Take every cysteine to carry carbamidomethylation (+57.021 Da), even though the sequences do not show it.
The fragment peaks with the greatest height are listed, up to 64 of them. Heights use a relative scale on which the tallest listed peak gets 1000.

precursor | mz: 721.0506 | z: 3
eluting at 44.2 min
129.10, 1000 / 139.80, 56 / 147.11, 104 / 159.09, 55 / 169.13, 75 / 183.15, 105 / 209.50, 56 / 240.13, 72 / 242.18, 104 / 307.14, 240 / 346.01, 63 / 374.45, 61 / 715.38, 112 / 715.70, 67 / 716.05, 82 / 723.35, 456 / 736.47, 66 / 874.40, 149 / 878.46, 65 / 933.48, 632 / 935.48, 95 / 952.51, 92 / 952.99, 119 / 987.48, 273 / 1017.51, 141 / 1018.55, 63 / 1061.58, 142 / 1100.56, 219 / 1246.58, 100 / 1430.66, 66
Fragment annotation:
129.10  y(1)-H2O
933.48  y(8)
723.35  y(6)
987.48  b(8)
307.14  y(2)
1100.56  b(9)
874.40  b(7)
1061.58  y(9)
715.38  precursor-NH3^3+
242.18  IK internal
147.11  y(1)
952.51  y(16)^2+
240.13  b(2)-H2O
159.09  immonium W
Possible peptides:
1. KEEAETWLIKPLPGYVCK (very high, 99%)
Theoretical neutral mass: 2160.1289 Da; Precursor error: +0.5 ppm; Explained intensity: 74%; Species: Caenorhabditis elegans; Residues the ladder does not order: K1-E2, E3-W7, P11-L12, P13-V16

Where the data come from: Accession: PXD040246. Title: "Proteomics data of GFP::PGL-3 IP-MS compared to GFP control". Sample origin: Caenorhabditis elegans. Sample details: material: embryos; treatment: heat stress (26 °C); extract: GFP-Trap immunoprecipitation. The proteins were cleaved with trypsin. Acquisition: HCD on Orbitrap Exploris 480.